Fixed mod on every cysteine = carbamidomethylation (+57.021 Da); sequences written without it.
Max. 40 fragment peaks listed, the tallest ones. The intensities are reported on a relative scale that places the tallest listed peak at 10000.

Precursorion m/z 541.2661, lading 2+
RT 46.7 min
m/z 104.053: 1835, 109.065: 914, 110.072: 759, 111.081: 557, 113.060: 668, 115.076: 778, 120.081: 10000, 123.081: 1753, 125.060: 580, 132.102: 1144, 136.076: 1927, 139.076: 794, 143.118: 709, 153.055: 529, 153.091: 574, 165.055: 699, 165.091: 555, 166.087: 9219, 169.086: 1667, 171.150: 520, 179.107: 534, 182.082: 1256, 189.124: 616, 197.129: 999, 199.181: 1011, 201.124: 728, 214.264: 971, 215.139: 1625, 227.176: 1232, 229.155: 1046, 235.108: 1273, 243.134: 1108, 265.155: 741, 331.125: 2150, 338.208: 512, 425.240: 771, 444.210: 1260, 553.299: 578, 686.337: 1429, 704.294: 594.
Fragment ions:
166.087  y1+ +F
265.155  y2+ +V
243.134  b2+ +EI
686.337  b7+
338.208  b3-H2O+
425.240  b4-H2O+
553.299  b6-H2O+
215.139  a2+
199.181  internal IL-CO
201.124  internal LS
227.176  internal IL
331.125  internal SGAD
104.053  M immonium
120.081  F immonium
Peptide call: EILSGADMVF (prob. 0.75); else something else (prob. 0.25)
Observed mass: 1080.518 Da

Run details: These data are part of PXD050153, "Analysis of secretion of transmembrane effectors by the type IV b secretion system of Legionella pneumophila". The sample originates from Legionella pneumophila. Proteins were digested with trypsin. Acquisition: HCD on Q Exactive.